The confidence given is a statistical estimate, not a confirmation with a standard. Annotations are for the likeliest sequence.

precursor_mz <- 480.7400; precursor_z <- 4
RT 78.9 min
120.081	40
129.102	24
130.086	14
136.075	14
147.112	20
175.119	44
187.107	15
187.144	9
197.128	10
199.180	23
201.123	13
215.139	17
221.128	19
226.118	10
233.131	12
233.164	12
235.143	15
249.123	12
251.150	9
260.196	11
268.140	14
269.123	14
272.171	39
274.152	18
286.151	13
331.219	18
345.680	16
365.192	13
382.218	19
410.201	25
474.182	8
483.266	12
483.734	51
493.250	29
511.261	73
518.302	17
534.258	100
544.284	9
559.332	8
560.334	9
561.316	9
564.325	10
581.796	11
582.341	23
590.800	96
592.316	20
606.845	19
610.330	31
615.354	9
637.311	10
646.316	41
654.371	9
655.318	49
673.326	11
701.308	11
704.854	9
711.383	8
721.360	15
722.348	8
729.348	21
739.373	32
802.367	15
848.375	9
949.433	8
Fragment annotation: 175.119: y1+, 331.219: y2+, 345.680: y5++, 410.201: y6++, 483.734: y7++, 534.258: y8++, 590.800: y9++, 655.318: y10++, 704.854: y11++, 286.151: b2+, 511.261: b4+, 610.330: b5+, 739.373: b6+, 544.284: y4-NH3+, 673.326: y5-NH3+, 802.367: y6-NH3+, 949.433: y7-NH3+, 581.796: y9-H2O++, 646.316: y10-H2O++, 268.140: b2-H2O+, 269.123: b2-NH3+, 365.192: b3-H2O+, 493.250: b4-H2O+, 592.316: b5-H2O+, 721.360: b6-H2O+, 722.348: b6-NH3+, 483.266: a4+, 187.144: LT-CO internal, 197.128: LT-H2O internal, 215.139: LT internal, 221.128: TF-CO internal, 226.118: PQ internal, 249.123: TF internal, 382.218: RPQ internal, 120.081: imm F
Best candidate: ERPQVELTFEETERR as its M+1 isotope
Conf.: very likely, 90%
Modified residues: none | Calculated monoisotopic mass: 1917.9545 Da | Observed mass: 1918.931 Da (M+1 peak) | Residues the ladder does not order: E1-R2, P3-Q4, E11-E13

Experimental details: Taxonomy: Homo sapiens. Conditions of this sample: run type: fraction series; strain: HEK293; material: cells; dose: 250 µg peptide; fraction: 03. Enzymatic digestion was performed using trypsin. The fragmentation method was HCD.